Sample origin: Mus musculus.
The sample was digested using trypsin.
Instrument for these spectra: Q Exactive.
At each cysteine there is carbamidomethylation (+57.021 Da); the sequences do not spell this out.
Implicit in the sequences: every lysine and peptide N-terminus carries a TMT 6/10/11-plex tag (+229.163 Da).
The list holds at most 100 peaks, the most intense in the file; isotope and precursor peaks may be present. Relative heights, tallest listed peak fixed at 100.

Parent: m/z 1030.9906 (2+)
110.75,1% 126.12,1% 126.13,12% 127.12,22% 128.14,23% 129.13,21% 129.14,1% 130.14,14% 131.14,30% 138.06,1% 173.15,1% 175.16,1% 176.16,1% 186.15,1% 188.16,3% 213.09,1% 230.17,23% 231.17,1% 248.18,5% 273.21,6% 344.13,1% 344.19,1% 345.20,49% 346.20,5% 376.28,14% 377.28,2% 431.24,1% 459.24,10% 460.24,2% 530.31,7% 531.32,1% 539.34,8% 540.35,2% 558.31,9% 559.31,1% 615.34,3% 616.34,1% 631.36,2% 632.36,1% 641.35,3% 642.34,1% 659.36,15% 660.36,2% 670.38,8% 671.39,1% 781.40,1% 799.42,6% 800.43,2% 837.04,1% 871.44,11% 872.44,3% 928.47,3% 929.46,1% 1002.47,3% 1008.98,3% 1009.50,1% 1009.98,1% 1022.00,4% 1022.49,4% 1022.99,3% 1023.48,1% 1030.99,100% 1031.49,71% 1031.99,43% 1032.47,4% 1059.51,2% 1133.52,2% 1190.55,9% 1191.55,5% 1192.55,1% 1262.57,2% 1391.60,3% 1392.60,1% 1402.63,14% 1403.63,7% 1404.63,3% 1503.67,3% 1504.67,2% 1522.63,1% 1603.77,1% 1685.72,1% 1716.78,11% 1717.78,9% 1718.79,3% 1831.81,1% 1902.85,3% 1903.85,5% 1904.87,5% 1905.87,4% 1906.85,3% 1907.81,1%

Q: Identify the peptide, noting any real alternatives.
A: {"N(+0.98)NVTPDMMEEMYK": "99%"}

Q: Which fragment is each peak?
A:
tag reporter: 126.12
tag reporter: 126.13
tag reporter: 127.12
tag reporter: 128.14
tag reporter: 129.13
tag reporter: 129.14
tag reporter: 130.14
tag reporter: 131.14
PD internal: 213.09
cleaved tag: 230.17
cleaved tag M+1: 231.17
PDM internal: 344.13
b1: 345.20
b1 M+1: 346.20
y1: 376.28
y1 M+1: 377.28
a2: 431.24
b2: 459.24
b2 M+1: 460.24
a3: 530.31
a3 M+1: 531.32
y2: 539.34
y2 M+1: 540.35
b3: 558.31
b3 M+1: 559.31
a4: 631.36
a4 M+1: 632.36
b4-H2O: 641.35
b4-H2O M+1: 642.34
b4: 659.36
b4 M+1: 660.36
y3: 670.38
y3 M+1: 671.39
y4-H2O: 781.40
y4: 799.42
y4 M+1: 800.43
b6: 871.44
b6 M+1: 872.44
y5: 928.47
y5 M+1: 929.46
b7: 1002.47
prec-H2O^2+: 1022.00
prec^2+: 1030.99
prec^2+ M+1: 1031.49
prec^2+ M+2: 1031.99
y6: 1059.51
b8: 1133.52
y7: 1190.55
y7 M+1: 1191.55
y7 M+2: 1192.55
b9: 1262.57
b10: 1391.60
b10 M+1: 1392.60
y9: 1402.63
y9 M+1: 1403.63
y9 M+2: 1404.63
y10: 1503.67
y10 M+1: 1504.67
b11: 1522.63
b12: 1685.72
y12: 1716.78
y12 M+1: 1717.78
y12 M+2: 1718.79

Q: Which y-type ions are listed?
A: y1, y2, y3, y4, y5, y6, y7, y9, y10 and y12.

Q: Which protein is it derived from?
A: Large ribosomal subunit protein uL18 (Rpl5, P47962), residues 229 to 241.

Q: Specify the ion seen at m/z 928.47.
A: The peak at m/z 928.47 is y5: the last 5 residues (EEMYK), charge 1+.